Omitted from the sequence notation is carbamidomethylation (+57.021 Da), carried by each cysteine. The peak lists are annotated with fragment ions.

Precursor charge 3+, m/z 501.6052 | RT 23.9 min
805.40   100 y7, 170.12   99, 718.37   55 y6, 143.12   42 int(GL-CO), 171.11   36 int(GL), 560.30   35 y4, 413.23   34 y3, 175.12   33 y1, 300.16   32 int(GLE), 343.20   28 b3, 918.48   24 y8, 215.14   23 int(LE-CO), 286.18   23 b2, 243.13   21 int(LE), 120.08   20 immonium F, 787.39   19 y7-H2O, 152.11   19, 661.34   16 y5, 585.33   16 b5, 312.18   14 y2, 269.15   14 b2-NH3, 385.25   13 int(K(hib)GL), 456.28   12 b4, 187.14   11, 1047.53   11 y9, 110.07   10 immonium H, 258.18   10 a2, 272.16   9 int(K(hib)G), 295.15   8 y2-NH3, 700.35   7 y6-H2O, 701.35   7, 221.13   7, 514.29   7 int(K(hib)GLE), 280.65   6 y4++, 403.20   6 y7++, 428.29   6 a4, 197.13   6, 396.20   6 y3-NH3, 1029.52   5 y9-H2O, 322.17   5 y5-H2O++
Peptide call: AK(hib)GLEISGTFTHR
Certainty: fairly confident, 90%
PTMs: hydroxyisobutyrylation on K2
Precursor mass error: +3.2 ppm
Matched intensity: 82%
From protein: AP-2 complex subunit beta (Ap2b1, Q9DBG3)
Location: 720-732
Neutral mass: 1501.794 Da

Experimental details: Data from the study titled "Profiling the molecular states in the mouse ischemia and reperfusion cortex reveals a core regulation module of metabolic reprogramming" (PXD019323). Derived from Mus musculus. Digestion enzyme: trypsin. Mass spectrometer Q Exactive Plus, fragmentation HCD.